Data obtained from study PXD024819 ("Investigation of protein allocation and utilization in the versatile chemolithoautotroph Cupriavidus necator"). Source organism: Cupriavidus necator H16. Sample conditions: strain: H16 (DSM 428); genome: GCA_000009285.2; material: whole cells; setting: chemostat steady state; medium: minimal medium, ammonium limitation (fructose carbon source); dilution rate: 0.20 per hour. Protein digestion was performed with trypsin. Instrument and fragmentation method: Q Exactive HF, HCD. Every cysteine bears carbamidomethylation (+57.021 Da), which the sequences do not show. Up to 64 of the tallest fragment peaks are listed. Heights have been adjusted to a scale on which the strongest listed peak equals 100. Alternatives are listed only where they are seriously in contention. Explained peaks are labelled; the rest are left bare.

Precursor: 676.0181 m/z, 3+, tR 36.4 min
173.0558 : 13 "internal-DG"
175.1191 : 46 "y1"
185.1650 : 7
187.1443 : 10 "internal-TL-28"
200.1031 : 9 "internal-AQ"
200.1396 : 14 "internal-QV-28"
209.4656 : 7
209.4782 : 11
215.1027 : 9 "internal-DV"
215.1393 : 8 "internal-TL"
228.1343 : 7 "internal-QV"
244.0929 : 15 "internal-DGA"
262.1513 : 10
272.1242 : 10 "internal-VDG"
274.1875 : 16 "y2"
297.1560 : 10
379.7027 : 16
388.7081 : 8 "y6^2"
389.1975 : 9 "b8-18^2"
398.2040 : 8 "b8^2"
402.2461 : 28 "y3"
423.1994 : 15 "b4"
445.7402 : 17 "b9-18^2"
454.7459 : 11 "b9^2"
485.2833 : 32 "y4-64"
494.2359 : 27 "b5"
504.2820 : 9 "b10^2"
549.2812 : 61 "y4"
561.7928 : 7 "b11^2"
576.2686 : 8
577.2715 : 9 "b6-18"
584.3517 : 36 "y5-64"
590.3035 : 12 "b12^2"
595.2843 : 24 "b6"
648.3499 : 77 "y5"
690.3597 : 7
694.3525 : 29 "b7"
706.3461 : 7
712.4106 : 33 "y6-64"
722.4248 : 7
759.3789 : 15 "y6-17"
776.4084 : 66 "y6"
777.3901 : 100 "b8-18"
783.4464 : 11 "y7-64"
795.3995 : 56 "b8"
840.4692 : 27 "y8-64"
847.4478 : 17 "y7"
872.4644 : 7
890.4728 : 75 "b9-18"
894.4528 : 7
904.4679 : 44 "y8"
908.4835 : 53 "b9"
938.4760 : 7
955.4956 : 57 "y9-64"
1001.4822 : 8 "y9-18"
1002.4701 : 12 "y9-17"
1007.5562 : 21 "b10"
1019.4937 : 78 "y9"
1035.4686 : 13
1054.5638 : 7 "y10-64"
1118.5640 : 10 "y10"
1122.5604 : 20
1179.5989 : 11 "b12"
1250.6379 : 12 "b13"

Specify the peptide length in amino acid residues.
The peptide has 19 residues.

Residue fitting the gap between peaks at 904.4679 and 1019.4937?
Between the peaks lies a gap of 115.0258, matching aspartate (D), for which the residue mass is 115.0269.

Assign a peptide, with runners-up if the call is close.
ADVHATVTLVDGAQVM[Oxidation]QVR (very strong, 99%)

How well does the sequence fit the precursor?
Calculated m/z 676.0177 implies an error of +0.6 ppm.

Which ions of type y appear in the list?
y1, y2, y3, y4, y5, y6, y7, y8, y9 and y10.

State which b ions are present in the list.
b4, b5, b6, b7, b8, b9, b10, b11, b12 and b13.

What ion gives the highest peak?
m/z 777.3901 is due to b8-18, that is, the first 8 residues (ADVHATVT), charge 1+ after loss of water.